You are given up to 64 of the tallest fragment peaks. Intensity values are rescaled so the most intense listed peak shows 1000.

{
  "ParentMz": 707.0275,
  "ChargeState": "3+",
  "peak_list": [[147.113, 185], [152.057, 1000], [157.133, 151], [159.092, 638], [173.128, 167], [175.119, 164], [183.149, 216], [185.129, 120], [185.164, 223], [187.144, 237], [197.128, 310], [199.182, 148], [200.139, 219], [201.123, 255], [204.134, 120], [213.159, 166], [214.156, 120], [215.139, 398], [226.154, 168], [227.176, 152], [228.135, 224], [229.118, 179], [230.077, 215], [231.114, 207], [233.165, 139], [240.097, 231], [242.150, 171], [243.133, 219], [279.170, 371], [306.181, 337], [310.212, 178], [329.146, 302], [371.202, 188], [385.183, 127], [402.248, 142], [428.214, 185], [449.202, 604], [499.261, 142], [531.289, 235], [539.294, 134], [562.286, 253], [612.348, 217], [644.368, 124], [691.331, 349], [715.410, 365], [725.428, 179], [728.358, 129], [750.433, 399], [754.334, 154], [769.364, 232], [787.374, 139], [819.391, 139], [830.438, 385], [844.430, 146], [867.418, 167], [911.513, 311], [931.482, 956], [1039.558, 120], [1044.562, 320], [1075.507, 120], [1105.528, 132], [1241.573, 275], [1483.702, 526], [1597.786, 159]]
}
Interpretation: (cam)-LYDIEQQQITDALENIR - 70%
Precursor neutral mass: 2118.061 Da
Matched peaks:
y1: 175.119
y3: 402.248
y4: 531.289
y5: 644.368
y6: 715.410
y7: 830.438
y8: 931.482
y9: 1044.562
b3: 449.202
b4: 562.286
b5: 691.331
b6: 819.391
b8: 1075.507
a2: 306.181
internal QQQ: 385.183
internal ALEN: 428.214

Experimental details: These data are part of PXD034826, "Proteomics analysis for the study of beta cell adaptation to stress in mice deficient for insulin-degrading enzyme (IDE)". Species of origin: Mus musculus. Sample conditions: strain: NOD; material: pancreatic islets. Proteolysis was carried out with trypsin. Instrument for these spectra: timsTOF. The peak lists were processed by MaxQuant, which moves fragments of known charge to their 1+ m/z.